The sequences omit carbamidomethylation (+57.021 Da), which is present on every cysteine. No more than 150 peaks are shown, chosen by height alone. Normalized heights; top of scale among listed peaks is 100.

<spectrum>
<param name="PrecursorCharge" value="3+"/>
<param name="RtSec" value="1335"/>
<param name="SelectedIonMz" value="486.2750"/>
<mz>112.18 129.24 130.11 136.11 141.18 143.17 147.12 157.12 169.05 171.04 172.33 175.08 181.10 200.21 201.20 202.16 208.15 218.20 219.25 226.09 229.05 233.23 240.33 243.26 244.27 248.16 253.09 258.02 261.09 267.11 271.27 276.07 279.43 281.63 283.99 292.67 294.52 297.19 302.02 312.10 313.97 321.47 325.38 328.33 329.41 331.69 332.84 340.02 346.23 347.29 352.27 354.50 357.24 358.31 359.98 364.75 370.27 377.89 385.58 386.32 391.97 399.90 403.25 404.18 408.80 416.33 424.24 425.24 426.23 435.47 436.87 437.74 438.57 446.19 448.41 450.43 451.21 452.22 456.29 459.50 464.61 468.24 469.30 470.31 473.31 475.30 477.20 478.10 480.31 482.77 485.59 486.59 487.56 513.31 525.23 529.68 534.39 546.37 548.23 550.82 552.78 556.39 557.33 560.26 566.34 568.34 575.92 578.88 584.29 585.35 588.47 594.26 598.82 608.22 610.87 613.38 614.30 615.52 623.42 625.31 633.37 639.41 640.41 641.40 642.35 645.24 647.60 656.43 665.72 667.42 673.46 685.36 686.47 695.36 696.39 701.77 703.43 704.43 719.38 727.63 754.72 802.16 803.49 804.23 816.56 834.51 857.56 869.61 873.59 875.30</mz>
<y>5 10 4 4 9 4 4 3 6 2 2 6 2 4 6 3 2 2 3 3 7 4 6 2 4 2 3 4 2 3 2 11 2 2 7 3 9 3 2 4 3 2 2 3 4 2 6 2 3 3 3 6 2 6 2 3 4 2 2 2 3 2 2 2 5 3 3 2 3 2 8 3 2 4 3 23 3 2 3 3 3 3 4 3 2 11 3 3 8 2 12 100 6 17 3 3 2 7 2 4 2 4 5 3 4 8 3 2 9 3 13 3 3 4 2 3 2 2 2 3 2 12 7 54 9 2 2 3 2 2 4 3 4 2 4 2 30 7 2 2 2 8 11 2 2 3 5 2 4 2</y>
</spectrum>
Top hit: RVAEGAGIDLEKAK (prob. 0.99)
Elemental formula: C62H109N19O21
Calculated monoisotopic mass: 1455.8045 Da
Mass error: -0.9 ppm
Intensity explained: 23%
Bonds covered: 10 of 13
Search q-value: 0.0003
From protein: Catalase (katA, A0A1S1NVM4)
Position in protein: 484-497
Taxon: Methylorubrum extorquens
Neutral mass: 1455.803 Da
Order not shown by the fragments: R1-E4
Ion assignments:
- y(1), 147.12
- y(2), 218.20
- y(3), 346.23
- y(4), 475.30
- y(5), 588.47
- y(6), 703.43
- y(7), 816.56
- y(7)(2+), 408.80
- y(8), 873.59
- b(4), 456.29
- b(5), 513.31
- b(6), 584.29
- b(7), 641.40
- p-H2O(3+), 480.31
- b(6)+i, 585.35
- b(7)+i, 642.35
- y(6)+i, 704.43

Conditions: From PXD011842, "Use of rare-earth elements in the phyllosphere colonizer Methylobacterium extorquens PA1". Species sampled: Methylorubrum extorquens PA1. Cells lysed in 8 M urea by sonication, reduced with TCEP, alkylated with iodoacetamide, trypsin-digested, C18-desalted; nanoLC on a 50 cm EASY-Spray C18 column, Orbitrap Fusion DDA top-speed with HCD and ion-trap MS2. Recorded for this sample: strain: PA1; material: bacterial cells. The sample was digested using trypsin. The fragmentation method was HCD, and the measurements were made on Orbitrap Fusion. MS2 resolution: low (0.5 m/z tolerance).